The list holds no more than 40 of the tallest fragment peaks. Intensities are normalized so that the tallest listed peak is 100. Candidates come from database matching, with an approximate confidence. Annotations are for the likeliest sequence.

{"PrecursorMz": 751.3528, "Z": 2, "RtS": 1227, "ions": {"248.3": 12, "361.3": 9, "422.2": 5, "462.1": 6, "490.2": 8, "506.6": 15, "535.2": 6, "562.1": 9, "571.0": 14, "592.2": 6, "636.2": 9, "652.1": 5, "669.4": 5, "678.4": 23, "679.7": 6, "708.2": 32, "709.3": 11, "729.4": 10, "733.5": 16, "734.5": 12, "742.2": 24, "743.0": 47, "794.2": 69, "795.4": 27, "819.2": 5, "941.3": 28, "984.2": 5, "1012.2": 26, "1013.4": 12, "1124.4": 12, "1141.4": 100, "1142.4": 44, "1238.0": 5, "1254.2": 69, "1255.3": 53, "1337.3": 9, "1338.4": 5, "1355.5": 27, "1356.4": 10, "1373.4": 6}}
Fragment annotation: 248.3 -> y2 | 361.3 -> y3 | 490.2 -> y4 | 708.2 -> y6 | 535.2 -> b4 | 592.2 -> b5 | 794.2 -> b7 | 941.3 -> b8 | 1012.2 -> b9 | 506.6 -> b9(2+) | 1141.4 -> b10 | 1254.2 -> b11 | 1355.5 -> b12 | 678.4 -> b12(2+) | 462.1 -> b8-18(2+) | 1124.4 -> b10-17 | 1337.3 -> b12-18 | 669.4 -> b12-18(2+) | 984.2 -> a9 | 742.2 -> p-18(2+) | 709.3 -> y6+i | 795.4 -> b7+i | 1013.4 -> b9+i | 1142.4 -> b10+i | 1255.3 -> b11+i | 1356.4 -> b12+i
Peptide: RNM(diox)TGSDFAEITK, 85%
PTMs: dioxidation on M3; Chemical formula: C61H100N18O24S; Precursor mass error: +2.1 ppm; Species: Trichococcus patagoniensis; Neutral mass: 1500.691 Da; Residues whose order the peaks leave open: R1-T4, S6-D7

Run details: This sample is of Trichococcus patagoniensis origin. Sample details: strain: DSM 18806T; material: cells; treatment: growth at 0 °C; extract: French press lysate, in-gel tryptic digest; fraction: gel slice c. Enzyme: trypsin. For these measurements the instrument was LTQ Orbitrap and fragmentation was done by CID. Fragment tolerance: 0.5 m/z.